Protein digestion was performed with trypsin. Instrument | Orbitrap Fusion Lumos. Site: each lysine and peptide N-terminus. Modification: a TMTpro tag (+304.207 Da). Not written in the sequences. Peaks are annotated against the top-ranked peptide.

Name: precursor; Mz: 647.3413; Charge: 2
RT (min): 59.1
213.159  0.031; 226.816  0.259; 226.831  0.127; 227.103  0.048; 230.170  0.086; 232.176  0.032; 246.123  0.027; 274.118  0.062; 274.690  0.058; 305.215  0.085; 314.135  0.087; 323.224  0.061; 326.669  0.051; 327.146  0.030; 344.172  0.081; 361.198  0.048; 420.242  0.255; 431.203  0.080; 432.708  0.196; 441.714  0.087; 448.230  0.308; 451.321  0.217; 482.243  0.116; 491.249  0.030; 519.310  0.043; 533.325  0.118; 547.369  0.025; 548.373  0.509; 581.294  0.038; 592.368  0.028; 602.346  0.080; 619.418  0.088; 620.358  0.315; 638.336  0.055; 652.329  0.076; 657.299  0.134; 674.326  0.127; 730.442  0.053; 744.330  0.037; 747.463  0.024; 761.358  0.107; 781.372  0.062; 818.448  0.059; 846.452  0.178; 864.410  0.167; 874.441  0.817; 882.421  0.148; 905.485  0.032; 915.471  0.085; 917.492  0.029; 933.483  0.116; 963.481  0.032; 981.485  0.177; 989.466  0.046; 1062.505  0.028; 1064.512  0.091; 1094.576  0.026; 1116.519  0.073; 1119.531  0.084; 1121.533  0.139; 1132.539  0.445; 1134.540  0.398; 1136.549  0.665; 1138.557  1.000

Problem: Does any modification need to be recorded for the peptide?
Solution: The answer is no.

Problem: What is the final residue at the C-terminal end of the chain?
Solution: Arginine, symbol R.

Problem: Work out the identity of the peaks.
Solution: 361.198: y2, 448.230: y3, 674.326: y5, 761.358: y6, 874.441: y7, 420.242: b1, 533.325: b2, 620.358: b3, 846.452: b5, 933.483: b6, 344.172: y2-NH3, 431.203: y3-NH3, 657.299: y5-NH3, 744.330: y6-NH3, 602.346: b3-H2O, 915.471: b6-H2O, 592.368: a3, 905.485: a6, 638.336: prec-H2O++, 314.135: int SPE, 305.215: cleaved tag

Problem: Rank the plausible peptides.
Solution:
  DLSPESWR: 0.98

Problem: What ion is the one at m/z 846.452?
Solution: m/z 846.452 represents b5, namely the first 5 residues (DLSPE), charge 1+.

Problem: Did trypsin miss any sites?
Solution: No, none.

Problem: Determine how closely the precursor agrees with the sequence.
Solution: That is an error of -0.4 ppm, since the calculated m/z is 647.3416.

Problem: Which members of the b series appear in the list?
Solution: b1, b2, b3, b5 and b6.